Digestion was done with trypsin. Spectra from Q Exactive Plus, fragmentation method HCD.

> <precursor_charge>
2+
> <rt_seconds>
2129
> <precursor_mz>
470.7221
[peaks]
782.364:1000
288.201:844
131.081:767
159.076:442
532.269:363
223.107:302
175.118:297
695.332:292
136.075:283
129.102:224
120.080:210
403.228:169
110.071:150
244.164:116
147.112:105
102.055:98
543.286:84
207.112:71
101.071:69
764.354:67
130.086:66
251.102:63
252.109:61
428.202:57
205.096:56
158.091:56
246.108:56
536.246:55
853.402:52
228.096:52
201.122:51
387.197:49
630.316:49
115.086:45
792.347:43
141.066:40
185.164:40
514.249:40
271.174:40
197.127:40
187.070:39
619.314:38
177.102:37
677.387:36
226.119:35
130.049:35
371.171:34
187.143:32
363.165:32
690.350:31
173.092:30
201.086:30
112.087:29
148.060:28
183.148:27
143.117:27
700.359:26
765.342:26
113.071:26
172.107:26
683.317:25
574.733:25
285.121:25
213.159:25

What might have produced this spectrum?
* SASYEDLR	high

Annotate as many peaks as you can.
782.364 y6+; 288.201 y2+; 131.081 a2+; 159.076 b2+; 532.269 y4+; 223.107 int. SY-CO; 175.118 y1+; 695.332 y5+; 136.075 immonium Y; 403.228 y3+; 102.055 immonium E; 764.354 y6-H2O+; 251.102 int. SY; 158.091 y1-NH3+; 246.108 b3+; 853.402 y7+; 228.096 b3-H2O+; 141.066 b2-H2O+; 271.174 y2-NH3+; 112.087 immonium R-NH3; 765.342 y6-NH3+

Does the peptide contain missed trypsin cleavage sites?
Zero.

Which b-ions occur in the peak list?
b2 and b3.